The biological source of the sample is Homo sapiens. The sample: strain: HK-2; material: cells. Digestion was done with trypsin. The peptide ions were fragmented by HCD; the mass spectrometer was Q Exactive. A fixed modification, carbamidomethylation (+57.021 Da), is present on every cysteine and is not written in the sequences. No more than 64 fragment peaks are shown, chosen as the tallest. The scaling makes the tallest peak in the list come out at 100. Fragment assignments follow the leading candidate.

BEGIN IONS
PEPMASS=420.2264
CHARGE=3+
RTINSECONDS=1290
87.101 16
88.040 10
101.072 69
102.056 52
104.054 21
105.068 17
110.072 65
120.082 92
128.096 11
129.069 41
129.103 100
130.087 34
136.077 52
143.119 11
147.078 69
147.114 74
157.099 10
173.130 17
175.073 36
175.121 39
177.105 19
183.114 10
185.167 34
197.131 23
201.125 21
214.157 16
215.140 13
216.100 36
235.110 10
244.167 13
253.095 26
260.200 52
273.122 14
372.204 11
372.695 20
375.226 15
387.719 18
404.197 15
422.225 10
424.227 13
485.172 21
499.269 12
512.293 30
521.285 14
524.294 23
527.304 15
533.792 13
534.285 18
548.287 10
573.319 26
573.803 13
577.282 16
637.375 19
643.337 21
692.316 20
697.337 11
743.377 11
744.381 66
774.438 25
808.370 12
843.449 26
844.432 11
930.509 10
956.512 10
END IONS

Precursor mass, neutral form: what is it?
1257.657 Da. Working: subtract the proton mass 1.00728 from the m/z, then multiply by 3.

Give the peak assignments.
147.114,y1
260.200,y2
375.226,y3
512.293,y4
643.337,y5
744.381,y6
372.695,y6^2
843.449,y7
422.225,y7^2
956.512,y8
175.073,b2
129.103,y1-H2O
130.087,y1-NH3
533.792,y9-H2O^2
534.285,y9-NH3^2
147.078,a2
88.040,imm D
101.072,imm Q
104.054,imm M
110.072,imm H

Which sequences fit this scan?
SSQLVTMHDLK (0.99)

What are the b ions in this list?
b2.